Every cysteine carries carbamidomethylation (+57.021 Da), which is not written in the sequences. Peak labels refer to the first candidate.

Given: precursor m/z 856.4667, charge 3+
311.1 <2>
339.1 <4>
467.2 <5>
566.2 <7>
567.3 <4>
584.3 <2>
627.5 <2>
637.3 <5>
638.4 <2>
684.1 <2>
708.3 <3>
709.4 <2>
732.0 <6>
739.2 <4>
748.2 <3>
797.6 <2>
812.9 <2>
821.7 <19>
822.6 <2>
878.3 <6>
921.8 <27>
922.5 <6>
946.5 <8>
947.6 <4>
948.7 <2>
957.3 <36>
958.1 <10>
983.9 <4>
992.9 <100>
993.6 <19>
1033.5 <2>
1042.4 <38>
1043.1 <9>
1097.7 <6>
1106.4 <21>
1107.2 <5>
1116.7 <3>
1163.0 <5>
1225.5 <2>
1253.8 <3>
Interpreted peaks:
- 946.5: y_9
- 1116.7: y_11
- 1253.8: y_12
- 627.5: y_12++
- 684.1: y_13++
- 748.2: y_14++
- 821.7: y_15++
- 878.3: y_16++
- 921.8: y_17++
- 957.3: y_18++
- 992.9: y_19++
- 1042.4: y_20++
- 1106.4: y_21++
- 1163.0: y_22++
- 584.3: b_5
- 339.1: b_3-H2O
- 467.2: b_4-H2O
- 566.2: b_5-H2O
- 637.3: b_6-H2O
- 708.3: b_7-H2O
- 947.6: y_9 isotope
Peptide matches:
1. ENIQVAASLFQLHGISATNIALEK (prob. 0.99)
Mods: none
Chemical formula: C114H187N31O36
Theoretical neutral mass: 2566.3755 Da
Intensity explained: 77%
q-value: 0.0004
Observed mass: 2566.378 Da
Stretches of unproven order: E1-N2, G14-I15, S16-K24

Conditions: Organisms in this study: Mesomycoplasma hyopneumoniae 232 and Mycoplasma feriruminatoris. Sample conditions: strain: 232; material: cells; medium: Hayflick medium without glucose with 0.5% sodium pyruvate; time: 48 h growth. The proteins underwent trypsin digestion. The fragmentation method was CID, and the measurements were made on LTQ Orbitrap Velos. Fragment masses are of low resolution, good to about 0.5 m/z.